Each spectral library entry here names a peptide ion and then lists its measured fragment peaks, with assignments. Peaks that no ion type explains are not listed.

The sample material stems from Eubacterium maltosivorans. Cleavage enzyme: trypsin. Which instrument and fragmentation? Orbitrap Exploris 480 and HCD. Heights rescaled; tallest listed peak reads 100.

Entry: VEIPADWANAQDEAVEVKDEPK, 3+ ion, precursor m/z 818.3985
(229.118,100) b2
(1056.501,77) y19++
(704.669,34) y19+++
(201.123,29) a2
(244.165,24) y2
(284.125,19) int(PAD)
(844.438,17) y7
(1047.981,16) y19-NH3++
(1014.545,13) y9
(541.237,13) int(PADWA)
(914.943,13) y16++
(616.327,12) y5
(821.897,11) y15++
(972.452,11) y17++
(1571.736,11) y14
(1258.607,11) y11
(715.397,10) y6
(470.204,9) int(PADW)
(1386.669,9) y12
(1143.576,9) y10
(943.512,9) y8
(342.201,9) b3
(1007.976,8) y18++
(786.373,7) y14++
(655.282,7) int(PADWAN)
(1642.781,7) y15
(169.097,6) int(PA)
(742.362,6) y20+++
(1457.717,6) y13
(488.235,6) y4
(141.102,5) int(PA-CO)
(1113.041,5) y20++
How sure: firm, 99%